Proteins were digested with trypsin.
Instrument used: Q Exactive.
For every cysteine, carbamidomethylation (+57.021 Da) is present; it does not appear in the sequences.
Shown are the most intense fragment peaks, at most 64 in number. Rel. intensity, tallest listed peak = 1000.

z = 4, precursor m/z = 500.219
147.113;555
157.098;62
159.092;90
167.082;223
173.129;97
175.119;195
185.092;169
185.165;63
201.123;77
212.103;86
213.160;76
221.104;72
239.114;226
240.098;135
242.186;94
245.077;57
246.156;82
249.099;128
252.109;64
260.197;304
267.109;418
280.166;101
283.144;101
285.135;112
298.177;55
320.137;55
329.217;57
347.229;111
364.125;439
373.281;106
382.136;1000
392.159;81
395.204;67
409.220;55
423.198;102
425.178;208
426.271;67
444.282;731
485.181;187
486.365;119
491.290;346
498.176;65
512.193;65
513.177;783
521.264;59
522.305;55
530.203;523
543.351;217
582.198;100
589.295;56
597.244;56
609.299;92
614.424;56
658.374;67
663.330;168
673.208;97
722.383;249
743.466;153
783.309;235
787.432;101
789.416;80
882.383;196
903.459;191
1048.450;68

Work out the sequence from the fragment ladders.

The precursor is at m/z 500.219, its charge is 4+, and its neutral mass is 1996.847 Da.

y ladder, starting at 19.018 for water plus a proton, read from the C-terminus:
y1 147.113: +128.095 = K
y2 260.197: +113.084 = L/I
y3 347.229: +87.032 = S
y4 444.282: +97.053 = P
y5 543.351: +99.069 = V
y6 658.374: +115.023 = D
y7 789.416: +131.042 = M
y8 903.459: +114.043 = N
Taking the last y ion from MH+ leaves 1094.40 = a stretch of undetermined residues

From a start of one proton (1.007), the b ions read from the N-terminal end:
b2 267.109: +266.102 = tentatively E + H, order unknown
b3 382.136: +115.027 = D
b4 513.177: +131.041 = M
b5 673.208: +160.031 = C(+57.02)

Between the cleavages of b 673.208 and y 903.459, by the precursor mass: 422.19 = a stretch of undetermined residues

Together the steps give [266.102 Da]DMC[422.19 Da]NMDVPSLK, with each open stretch written as its mass. L = Leu or Ile.

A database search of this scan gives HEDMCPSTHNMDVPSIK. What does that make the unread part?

HE weighs 266.102, for the gap of 266.102.
PSTH weighs 422.191, for the gap of 422.19.
The whole peptide comes to 1996.844 Da, against 1996.847 measured.

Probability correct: 0.99
Explained peaks:
mz,ion
147.113,y1
260.197,y2
347.229,y3
444.282,y4
543.351,y5
658.374,y6
789.416,y7
903.459,y8
663.330,y12(2+)
267.109,b2
382.136,b3
513.177,b4
673.208,b5
242.186,y2-H2O
329.217,y3-H2O
426.271,y4-H2O
249.099,b2-H2O
364.125,b3-H2O
239.114,a2
485.181,a4
157.098,int(PS-CO)
167.082,int(PS-H2O)
173.129,int(SI-CO)
185.092,int(PS)
201.123,int(SI)
245.077,int(ED)
252.109,int(HN)
280.166,int(PSI-H2O)
298.177,int(PSI)
423.198,int(PSTH)
498.176,int(HNMD)
Apparently also in the isolation window: QQEQLLLK (2+), giving y3 373.281, y4 486.365, y5 614.424, y6 743.466